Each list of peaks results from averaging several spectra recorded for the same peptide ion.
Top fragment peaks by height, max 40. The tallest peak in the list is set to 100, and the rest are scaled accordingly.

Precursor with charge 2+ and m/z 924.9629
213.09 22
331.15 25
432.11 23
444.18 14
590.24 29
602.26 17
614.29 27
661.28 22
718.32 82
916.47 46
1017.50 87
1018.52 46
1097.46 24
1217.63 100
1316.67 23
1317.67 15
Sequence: NDDSTVSITVVGASGDLAK
Estimated confidence: firm, 99%
Modifications: none | Chemical formula: C76H129N21O32 | Calculated mass: 1847.9113 Da | Backbone bonds with an ion: 9 of 18 | Order not shown by the fragments: N1-S4, S7-I8, S14-D16, L17-K19
Annotation: 331.15 (y3+); 590.24 (y6+); 661.28 (y7+); 718.32 (y8+); 916.47 (y10+); 1017.50 (y11+); 1217.63 (y13+); 1316.67 (y14+); 432.11 (b4+); 213.09 (b2-NH3+); 614.29 (b6-H2O+); 1018.52 (y11+ isotope); 1317.67 (y14+ isotope)

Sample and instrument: Sampled organism(s): Zea mays. Fragmentation method: HCD. Fragment m/z values are accurate only to about 0.5.